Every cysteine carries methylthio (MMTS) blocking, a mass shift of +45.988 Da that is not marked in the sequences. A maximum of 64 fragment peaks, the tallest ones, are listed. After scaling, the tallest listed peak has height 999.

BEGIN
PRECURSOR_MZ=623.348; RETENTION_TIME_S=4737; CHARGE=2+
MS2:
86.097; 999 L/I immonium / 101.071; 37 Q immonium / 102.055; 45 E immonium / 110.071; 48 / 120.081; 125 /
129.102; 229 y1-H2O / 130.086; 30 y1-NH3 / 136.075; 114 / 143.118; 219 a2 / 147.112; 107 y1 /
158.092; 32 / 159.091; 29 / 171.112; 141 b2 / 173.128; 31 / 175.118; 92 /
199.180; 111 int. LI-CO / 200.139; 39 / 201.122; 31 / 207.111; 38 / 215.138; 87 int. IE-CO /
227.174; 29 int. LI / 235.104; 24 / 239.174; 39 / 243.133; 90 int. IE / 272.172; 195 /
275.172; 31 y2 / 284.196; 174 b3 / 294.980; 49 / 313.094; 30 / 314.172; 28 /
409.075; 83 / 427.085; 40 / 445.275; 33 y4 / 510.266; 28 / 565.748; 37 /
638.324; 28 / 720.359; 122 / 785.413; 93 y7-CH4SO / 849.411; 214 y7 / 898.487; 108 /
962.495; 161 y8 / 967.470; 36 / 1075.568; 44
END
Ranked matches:
  GLIIEM[Oxidation]QGIQK (99%)
Modified residues: oxidation on M6
Cleavages seen: 6 of 10
Species: Saccharomyces cerevisiae

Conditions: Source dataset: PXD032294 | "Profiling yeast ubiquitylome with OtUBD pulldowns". The sample material stems from Saccharomyces cerevisiae. The sample: material: whole cell lysate, affinity pulldown eluate; medium: YPD; time: mid-exponential phase. Peptides were produced with trypsin as the protease. The instrument used was Q Exactive.